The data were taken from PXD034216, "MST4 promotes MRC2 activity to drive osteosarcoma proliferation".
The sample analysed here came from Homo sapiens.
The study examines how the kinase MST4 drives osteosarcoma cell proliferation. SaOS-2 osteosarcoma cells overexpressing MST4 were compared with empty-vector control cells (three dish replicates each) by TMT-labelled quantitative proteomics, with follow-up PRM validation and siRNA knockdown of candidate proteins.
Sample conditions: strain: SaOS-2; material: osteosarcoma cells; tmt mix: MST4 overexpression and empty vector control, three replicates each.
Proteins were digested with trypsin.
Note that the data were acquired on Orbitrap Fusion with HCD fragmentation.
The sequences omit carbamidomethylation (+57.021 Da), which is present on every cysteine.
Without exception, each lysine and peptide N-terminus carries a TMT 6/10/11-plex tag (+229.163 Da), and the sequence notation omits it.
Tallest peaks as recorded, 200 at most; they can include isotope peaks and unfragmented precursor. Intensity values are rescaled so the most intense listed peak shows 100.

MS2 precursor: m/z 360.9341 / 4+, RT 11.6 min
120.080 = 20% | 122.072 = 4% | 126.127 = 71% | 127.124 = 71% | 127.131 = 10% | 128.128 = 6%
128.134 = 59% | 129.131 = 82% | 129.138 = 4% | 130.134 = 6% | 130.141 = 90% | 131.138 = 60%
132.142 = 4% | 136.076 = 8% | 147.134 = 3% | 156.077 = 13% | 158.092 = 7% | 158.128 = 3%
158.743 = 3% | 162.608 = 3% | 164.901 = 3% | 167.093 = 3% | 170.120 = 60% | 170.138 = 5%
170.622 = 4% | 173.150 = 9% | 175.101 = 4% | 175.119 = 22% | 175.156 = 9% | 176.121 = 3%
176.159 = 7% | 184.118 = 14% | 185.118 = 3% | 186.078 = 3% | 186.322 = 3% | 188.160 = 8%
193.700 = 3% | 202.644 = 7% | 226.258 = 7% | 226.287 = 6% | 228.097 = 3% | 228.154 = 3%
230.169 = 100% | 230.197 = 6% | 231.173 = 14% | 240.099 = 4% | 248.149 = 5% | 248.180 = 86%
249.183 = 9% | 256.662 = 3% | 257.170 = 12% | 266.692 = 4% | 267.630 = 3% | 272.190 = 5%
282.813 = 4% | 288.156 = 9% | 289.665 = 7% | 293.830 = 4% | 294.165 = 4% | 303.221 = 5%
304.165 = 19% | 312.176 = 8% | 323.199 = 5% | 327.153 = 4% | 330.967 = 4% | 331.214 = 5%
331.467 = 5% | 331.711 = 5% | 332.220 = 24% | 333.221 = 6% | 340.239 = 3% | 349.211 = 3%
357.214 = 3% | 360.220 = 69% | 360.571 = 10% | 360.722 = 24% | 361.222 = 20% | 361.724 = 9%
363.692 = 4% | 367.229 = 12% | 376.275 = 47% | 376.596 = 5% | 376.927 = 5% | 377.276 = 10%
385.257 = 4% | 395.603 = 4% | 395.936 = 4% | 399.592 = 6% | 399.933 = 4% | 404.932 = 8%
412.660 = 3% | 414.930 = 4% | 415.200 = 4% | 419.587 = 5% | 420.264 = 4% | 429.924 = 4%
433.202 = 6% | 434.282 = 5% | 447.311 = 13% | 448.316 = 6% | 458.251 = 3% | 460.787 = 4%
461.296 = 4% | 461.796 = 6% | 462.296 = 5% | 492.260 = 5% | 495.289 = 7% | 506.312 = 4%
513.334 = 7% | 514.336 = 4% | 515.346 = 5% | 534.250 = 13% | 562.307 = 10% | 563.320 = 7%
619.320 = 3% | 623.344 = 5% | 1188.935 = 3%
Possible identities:
1) HQQFHTEER - 0.99
Formula: C59[13C]4H94N19[15N]O19; Theoretical neutral mass: 1439.7109 Da; Error: -2.5 ppm; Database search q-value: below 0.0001; Organism: Homo sapiens; Precursor neutral mass: 1439.707 Da
Assigned peaks:
175.119	y(1)
304.165	y(2)
433.202	y(3)
534.250	y(4)
267.630	y(4) 2+
367.229	b(1)
184.118	b(1) 2+
495.289	b(2)
248.149	b(2) 2+
623.344	b(3)
312.176	b(3) 2+
158.092	y(1)-NH3
415.200	y(3)-H2O
327.153	y(5)-H2O 2+
120.080	immonium F
230.169	cleaved tag
126.127	reporter ion
127.124	reporter ion
127.131	reporter ion
128.128	reporter ion
128.134	reporter ion
129.131	reporter ion
129.138	reporter ion
130.134	reporter ion
130.141	reporter ion
131.138	reporter ion
132.142	reporter ion isotope
176.121	y(1) isotope
231.173	cleaved tag isotope